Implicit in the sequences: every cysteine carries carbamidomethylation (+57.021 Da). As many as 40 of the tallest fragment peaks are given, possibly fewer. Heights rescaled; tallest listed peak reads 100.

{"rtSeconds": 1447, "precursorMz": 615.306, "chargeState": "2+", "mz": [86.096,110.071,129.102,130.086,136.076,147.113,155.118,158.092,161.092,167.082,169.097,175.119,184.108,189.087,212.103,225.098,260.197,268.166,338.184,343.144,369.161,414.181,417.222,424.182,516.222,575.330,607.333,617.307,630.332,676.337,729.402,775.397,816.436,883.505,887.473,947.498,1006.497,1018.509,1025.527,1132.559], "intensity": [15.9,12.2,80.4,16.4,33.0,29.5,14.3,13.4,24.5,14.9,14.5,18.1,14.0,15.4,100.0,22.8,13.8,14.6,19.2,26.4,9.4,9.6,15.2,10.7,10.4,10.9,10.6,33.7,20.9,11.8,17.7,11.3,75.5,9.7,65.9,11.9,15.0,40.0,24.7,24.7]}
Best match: PNMASVNVQNR (confidence 0.99)
Elemental formula: C49H84N18O17S | Bond coverage: 8 of 10 | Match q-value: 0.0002 | Residues the ladder does not order: N7-V8, Q9-N10
Peak identities:
212.103 b2
816.436 y7
887.473 y8
1018.509 y9
343.144 b3
1132.559 y10
630.332 y5
175.119 y1
729.402 y6
417.222 y3
184.108 a2
158.092 y1-NH3
414.181 b4

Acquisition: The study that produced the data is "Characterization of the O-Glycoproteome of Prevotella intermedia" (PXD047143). The sample was prepared from Prevotella intermedia ATCC 25611 = DSM 20706. Digest: trypsin. MS instrument: Orbitrap Fusion Lumos.